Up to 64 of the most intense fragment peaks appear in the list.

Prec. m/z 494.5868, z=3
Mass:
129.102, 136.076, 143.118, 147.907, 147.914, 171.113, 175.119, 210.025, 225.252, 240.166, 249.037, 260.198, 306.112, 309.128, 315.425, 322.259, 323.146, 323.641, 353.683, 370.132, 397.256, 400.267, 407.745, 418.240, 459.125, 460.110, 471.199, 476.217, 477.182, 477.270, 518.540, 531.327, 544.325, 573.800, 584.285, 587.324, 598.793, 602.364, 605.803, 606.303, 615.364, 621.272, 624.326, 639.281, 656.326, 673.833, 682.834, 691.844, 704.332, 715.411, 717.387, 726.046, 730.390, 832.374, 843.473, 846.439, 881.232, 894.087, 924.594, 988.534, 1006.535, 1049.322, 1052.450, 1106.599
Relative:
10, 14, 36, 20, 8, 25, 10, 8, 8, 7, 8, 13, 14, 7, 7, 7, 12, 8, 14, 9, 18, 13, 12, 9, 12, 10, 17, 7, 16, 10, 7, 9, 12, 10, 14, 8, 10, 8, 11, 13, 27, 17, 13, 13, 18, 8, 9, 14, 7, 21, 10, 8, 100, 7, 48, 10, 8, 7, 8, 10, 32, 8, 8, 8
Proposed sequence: VATGM[Oxidation]YIDAFHLK
Conf.: 0.99
PTMs: oxidation on M5; Calculated monoisotopic mass: 1480.7384 Da; Precursor mass error: +0.1 ppm; Explained intensity: 56%; Cleavages seen: 10 of 12; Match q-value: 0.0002; From protein: Uncharacterized protein (cbdbA1245, A0A916NZA8); Residues: 20-32; Taxon: Dehalococcoides mccartyi; Residues whose order the peaks leave open: G4-M5, L12-K13
Peak labels: 260.198 = y_2+; 397.256 = y_3+; 544.325 = y_4+; 615.364 = y_5+; 730.390 = y_6+; 843.473 = y_7+; 1006.535 = y_8+; 605.803 = y_10++; 656.326 = y_11++; 691.844 = y_12++; 171.113 = b_2+; 476.217 = b_5+; 639.281 = b_6+; 129.102 = y_1-H2O+; 988.534 = y_8-H2O+; 573.800 = y_10-CH4SO++; 624.326 = y_11-CH4SO++; 682.834 = y_12-H2O++; 621.272 = b_6-H2O+; 143.118 = a_2+; 306.112 = int. TGM[Oxidation]; 471.199 = int. DAFH; 136.076 = immonium Y; 606.303 = y_10++ M+1

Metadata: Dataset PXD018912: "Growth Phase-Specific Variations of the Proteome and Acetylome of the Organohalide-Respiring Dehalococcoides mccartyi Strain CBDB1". Sample organism: Dehalococcoides mccartyi CBDB1. The study examines how the proteome and the lysine acetylome of the organohalide-respiring bacterium Dehalococcoides mccartyi strain CBDB1 change across growth phases when it grows on 1,2,3-trichlorobenzene. Triplicate cultures were harvested in exponential and stationary phase. A second experiment also covered the inoculum and a control culture without electron acceptor, alongside transcript quantification of reductive dehalogenase genes. Conditions of this sample: strain: CBDB1; material: cells; medium: carbonate-buffered synthetic medium with acetate, hydrogen and 1,2,3-trichlorobenzene. Protease used: trypsin.